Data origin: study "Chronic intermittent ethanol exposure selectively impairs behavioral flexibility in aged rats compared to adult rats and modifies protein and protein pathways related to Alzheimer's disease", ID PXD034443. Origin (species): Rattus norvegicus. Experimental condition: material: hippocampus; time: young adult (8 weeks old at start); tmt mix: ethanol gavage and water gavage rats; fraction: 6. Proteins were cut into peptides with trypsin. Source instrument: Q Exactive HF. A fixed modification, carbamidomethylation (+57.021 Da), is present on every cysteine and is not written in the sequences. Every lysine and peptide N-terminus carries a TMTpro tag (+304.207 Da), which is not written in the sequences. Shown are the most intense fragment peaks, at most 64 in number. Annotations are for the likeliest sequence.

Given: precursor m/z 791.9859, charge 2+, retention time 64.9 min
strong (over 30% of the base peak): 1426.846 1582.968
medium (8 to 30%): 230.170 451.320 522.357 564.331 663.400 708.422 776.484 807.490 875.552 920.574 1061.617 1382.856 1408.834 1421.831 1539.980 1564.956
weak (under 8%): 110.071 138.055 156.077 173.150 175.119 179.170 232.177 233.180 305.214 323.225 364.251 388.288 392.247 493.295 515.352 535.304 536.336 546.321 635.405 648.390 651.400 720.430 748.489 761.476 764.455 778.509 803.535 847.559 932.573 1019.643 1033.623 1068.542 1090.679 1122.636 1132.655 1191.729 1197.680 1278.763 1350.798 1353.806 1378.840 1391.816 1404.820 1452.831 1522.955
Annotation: y1 at 451.32; y2 at 522.36; y3 at 651.40; y4 at 708.42; y5 at 807.49; y6 at 920.57; y7 at 1019.64; y8 at 1090.68; y9 at 1191.73; b1 at 392.25; b2 at 493.30; b3 at 564.33; b4 at 663.40; b5 at 776.48; b6 at 875.55; b7 at 932.57; b8 at 1061.62; b9 at 1132.66; b3-H2O at 546.32; a1 at 364.25; a3 at 536.34; a4 at 635.41; a5 at 748.49; a6 at 847.56; a8 at 1033.62; prec at 1582.97; intact tag at 305.21
Proposed sequence: STAVLVGEAK (99%)
Theoretical neutral mass: 1581.9587 Da; Precursor mass error: -0.9 ppm; Matched intensity: 63%; Protein: Methylmalonate-semialdehyde/malonate-semialdehyde dehydrogenase [acylating], mitochondrial (Aldh6a1, Q02253); Residues: 321-330; Organism: Rattus norvegicus; Measured neutral mass: 1581.957 Da